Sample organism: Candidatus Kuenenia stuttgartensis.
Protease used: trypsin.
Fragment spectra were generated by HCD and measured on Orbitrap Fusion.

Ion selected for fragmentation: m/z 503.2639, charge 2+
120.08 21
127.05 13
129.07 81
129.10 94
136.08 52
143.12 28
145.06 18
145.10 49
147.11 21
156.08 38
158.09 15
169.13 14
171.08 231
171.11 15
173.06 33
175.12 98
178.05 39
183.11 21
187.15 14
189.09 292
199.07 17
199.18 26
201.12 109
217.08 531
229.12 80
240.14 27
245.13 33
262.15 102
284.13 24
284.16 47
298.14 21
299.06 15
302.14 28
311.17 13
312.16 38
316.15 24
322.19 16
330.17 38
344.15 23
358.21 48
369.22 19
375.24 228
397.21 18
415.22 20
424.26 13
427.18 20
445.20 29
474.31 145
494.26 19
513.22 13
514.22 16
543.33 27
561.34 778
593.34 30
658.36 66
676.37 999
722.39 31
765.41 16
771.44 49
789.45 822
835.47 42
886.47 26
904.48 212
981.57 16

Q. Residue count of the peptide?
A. 9 amino acid residues.

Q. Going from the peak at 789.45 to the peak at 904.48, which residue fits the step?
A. Between the peaks lies a gap of 115.03, matching aspartate (D), for which the residue mass is 115.03.

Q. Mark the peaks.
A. 158.09 y1-NH3, 175.12 y1, 183.11 int LS-H2O, 189.09 a2, 199.07 b2-H2O, 201.12 int LS, 217.08 b2, 229.12 int DL, 245.13 y2-NH3, 262.15 y2, 284.13 int DSV-H2O, 298.14 int LDS-H2O, 302.14 int DSV, 312.16 b3-H2O, 316.15 int LDS, 330.17 b3, 344.15 int DLD, 358.21 y3-NH3, 375.24 y3, 415.22 int LDSV, 427.18 b4-H2O, 445.20 b4, 474.31 y4, 494.26 p-H2O 2+, 514.22 b5-H2O, 543.33 y5-H2O, 561.34 y5, 658.36 y6-H2O, 676.37 y6, 771.44 y7-H2O, 789.45 y7, 886.47 y8-H2O, 904.48 y8

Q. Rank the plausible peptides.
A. TDLDSVLSR [99%]

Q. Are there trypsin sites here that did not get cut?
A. The peptide contains none.

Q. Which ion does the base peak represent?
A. For m/z 676.37, the assignment is y6: the last 6 residues (DSVLSR), charge 1+.